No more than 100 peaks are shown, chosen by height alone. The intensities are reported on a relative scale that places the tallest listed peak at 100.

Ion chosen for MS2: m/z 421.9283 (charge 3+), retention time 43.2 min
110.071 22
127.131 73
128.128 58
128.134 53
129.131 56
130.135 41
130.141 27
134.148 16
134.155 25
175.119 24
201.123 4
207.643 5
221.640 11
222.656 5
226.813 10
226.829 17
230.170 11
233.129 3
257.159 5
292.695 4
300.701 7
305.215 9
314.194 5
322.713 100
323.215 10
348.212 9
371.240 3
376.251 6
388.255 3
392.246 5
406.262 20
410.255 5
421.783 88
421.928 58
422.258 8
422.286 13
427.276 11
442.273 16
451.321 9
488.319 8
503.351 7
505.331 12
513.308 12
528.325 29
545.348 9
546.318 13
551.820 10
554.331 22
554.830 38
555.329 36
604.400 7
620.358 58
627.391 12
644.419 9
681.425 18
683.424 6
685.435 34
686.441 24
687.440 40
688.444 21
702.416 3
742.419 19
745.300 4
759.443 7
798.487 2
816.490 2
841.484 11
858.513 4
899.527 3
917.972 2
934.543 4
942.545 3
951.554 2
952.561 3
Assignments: 127.131 -> reporter ion, 128.128 -> reporter ion, 128.134 -> reporter ion, 129.131 -> reporter ion, 130.135 -> reporter ion, 130.141 -> reporter ion, 134.148 -> reporter ion, 134.155 -> reporter ion, 175.119 -> y1, 201.123 -> VT internal, 222.656 -> y3++, 305.215 -> whole tag, 314.194 -> y2-NH3, 322.713 -> y5++, 323.215 -> y5++ iso1, 371.240 -> TIR internal, 406.262 -> b1, 421.928 -> prec+++, 422.258 -> prec+++ iso1, 427.276 -> y3-NH3, 505.331 -> b2, 528.325 -> y4-NH3, 545.348 -> y4, 620.358 -> b3, 627.391 -> y5-NH3, 644.419 -> y5, 742.419 -> y6-NH3, 759.443 -> y6, 841.484 -> y7-NH3, 858.513 -> y7
Proposed sequence: (tmtpro)-TVDVTIRR
How sure: 0.99
Mods: a TMTpro tag on the N-terminus
Chemical formula: C48[13C]7H99N15[15N]2O16
Monoisotopic mass: 1262.7631 Da
Precursor error: -0.0 ppm
Matched intensity: 57%
Cleavages seen: 6 of 7
Observed mass: 1262.763 Da
Order taken from the database: I6-R7

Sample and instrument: The sample was digested using trypsin. Instrument for these spectra: Orbitrap Fusion Lumos.